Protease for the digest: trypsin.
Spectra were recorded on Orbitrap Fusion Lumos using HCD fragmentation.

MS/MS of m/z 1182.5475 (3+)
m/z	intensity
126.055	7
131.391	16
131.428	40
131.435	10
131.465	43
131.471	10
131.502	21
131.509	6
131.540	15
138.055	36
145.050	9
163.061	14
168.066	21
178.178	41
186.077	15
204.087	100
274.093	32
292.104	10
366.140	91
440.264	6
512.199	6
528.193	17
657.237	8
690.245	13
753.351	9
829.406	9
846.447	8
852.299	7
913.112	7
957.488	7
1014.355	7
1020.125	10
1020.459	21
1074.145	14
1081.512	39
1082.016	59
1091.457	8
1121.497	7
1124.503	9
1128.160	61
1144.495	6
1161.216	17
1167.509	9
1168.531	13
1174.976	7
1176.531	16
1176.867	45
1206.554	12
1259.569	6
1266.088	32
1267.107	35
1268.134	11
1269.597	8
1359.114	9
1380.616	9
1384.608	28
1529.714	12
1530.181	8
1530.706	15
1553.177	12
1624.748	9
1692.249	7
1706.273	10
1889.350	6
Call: AIEKGTNDYYNDPNGNHLTESQM[Oxidation]TDLINYAK
Estimated probability: 60%
Observed mass: 3544.621 Da
Matched peaks:
1529.714,y13
1081.512,y19^2+
1359.114,y23^2+
829.406,b8
1384.608,b12
1167.509,b21^2+
1161.216,precursor-64^3+
1176.531,precursor-18^3+
1176.867,precursor-17^3+
1082.016,y19^2+ M+1
1530.706,y13 M+1